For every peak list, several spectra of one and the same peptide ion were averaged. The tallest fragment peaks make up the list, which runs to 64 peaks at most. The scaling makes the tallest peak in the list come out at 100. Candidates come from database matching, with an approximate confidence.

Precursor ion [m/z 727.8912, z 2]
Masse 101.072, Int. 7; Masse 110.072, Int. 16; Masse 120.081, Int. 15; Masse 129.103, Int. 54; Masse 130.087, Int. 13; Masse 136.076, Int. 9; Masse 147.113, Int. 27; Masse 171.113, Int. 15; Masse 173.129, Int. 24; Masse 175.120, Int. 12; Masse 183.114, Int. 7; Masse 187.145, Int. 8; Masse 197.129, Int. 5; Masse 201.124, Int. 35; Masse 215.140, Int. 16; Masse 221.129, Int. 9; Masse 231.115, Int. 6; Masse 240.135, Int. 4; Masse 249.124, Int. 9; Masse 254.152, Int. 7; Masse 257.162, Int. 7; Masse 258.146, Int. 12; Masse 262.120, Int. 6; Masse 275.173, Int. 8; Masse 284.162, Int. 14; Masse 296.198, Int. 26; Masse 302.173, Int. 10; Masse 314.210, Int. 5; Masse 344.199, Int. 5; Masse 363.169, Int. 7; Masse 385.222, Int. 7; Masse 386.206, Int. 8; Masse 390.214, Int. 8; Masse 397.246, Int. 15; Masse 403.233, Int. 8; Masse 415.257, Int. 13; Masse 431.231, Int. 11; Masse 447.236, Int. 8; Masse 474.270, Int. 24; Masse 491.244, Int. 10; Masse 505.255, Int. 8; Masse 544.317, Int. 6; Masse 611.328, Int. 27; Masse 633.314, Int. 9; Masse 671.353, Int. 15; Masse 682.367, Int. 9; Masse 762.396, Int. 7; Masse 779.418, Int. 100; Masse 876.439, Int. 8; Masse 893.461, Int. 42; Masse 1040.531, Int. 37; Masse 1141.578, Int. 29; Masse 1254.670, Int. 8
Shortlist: {"LSLTFNPAHAQQK": "99%"}
Modified residues: none
Chemical formula: C65H103N19O19
Intensity explained: 91%
Residues the ladder does not order: none
Peak assignments: imm(Q) at 101.072, imm(H) at 110.072, imm(F) at 120.081, y1-18 at 129.103, y1-17 at 130.087, y1 at 147.113, a2 at 173.129, b2-18 at 183.114, int(LT-28) at 187.145, int(LT-18) at 197.129, b2 at 201.124, int(LT) at 215.140, int(TF-28) at 221.129, int(TF-18) at 231.115, int(TF) at 249.124, y2-18 at 257.162, y2-17 at 258.146, int(FN) at 262.120, y2 at 275.173, int(SLT-18) at 284.162, b3-18 at 296.198, int(SLT) at 302.173, b3 at 314.210, int(TFN) at 363.169, y3-18 at 385.222, y3-17 at 386.206, y7(2+) at 390.214, b4-18 at 397.246, y3 at 403.233, b4 at 415.257, y8(2+) at 447.236, y4 at 474.270, int(PAHAQ) at 505.255, b5-18 at 544.317, y5 at 611.328, int(PAHAQQ) at 633.314, y12(2+) at 671.353, y6 at 682.367, y7-17 at 762.396, y7 at 779.418, y8-17 at 876.439, y8 at 893.461, y9 at 1040.531, y10 at 1141.578, y11 at 1254.670

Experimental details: The sample was sourced from Escherichia coli. Precursor fragmentation: HCD.